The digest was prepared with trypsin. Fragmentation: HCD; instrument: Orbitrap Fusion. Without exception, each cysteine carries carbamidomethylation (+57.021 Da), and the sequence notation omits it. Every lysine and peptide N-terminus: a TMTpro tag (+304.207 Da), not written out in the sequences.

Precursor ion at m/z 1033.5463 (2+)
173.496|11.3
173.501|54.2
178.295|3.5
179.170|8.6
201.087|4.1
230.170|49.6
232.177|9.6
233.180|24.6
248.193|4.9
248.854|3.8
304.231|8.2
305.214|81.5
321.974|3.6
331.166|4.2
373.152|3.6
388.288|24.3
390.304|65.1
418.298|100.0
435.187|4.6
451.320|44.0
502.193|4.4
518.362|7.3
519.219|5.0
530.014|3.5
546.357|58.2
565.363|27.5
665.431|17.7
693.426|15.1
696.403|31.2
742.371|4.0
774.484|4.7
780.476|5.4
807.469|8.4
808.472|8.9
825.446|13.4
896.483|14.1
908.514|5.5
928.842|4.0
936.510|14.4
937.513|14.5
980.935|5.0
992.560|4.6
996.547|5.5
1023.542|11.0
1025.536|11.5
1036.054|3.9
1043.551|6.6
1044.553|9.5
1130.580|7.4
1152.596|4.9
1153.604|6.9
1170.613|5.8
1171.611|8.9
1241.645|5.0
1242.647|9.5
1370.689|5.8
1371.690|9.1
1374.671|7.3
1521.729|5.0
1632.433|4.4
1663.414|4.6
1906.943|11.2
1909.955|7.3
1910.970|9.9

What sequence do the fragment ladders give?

Precursor neutral mass is 2065.078 Da (m/z 1033.5463, charge state 2+).

Reading the y ions from the C-terminus, with water plus a proton (19.018) as the start:
y1 451.320: +432.302 = K(+304.21)
y2 565.363: +114.043 = N
y3 696.403: +131.040 = M
y4 825.446: +129.043 = E
y5 896.483: +71.037 = A
y6 1043.551: +147.068 = F
y7 1130.580: +87.029 = S
Delta (MH+ - last y): 935.51 = a gap that this step does not resolve

b ions, from the N-terminus, starting at a proton (1.007):
b1 418.298: +417.291 = L/I with the terminal +304.21
b2 546.357: +128.059 = Q
b3 693.426: +147.069 = F
b4 807.469: +114.043 = N
b5 936.510: +129.041 = E
b6 1023.542: +87.032 = S
b7 1170.613: +147.071 = F
b8 1241.645: +71.032 = A
b9 1370.689: +129.044 = E
Last b ion to MH+ minus water: 677.39 = a gap that this step does not resolve

For the matched peptide, IQFNESFAEMNK, the calculated mass is 2065.080 Da. Caveat: nothing in these steps tells L from I.

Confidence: 0.99
Peak labels:
  201.087 AE internal
  305.214 tag ion
  390.304 a_1
  418.298 b_1
  435.187 ESFA internal
  451.320 y_1
  518.362 a_2
  519.219 QFNE internal
  546.357 b_2
  565.363 y_2
  665.431 a_3
  693.426 b_3
  696.403 y_3
  807.469 b_4
  825.446 y_4
  896.483 y_5
  908.514 a_5
  936.510 b_5
  937.513 b_5 iso1
  1023.542 b_6
  1025.536 y_6-H2O
  1043.551 y_6
  1130.580 y_7
  1152.596 b_7-H2O
  1153.604 b_7-H2O iso1
  1170.613 b_7
  1241.645 b_8
  1370.689 b_9
  1371.690 b_9 iso1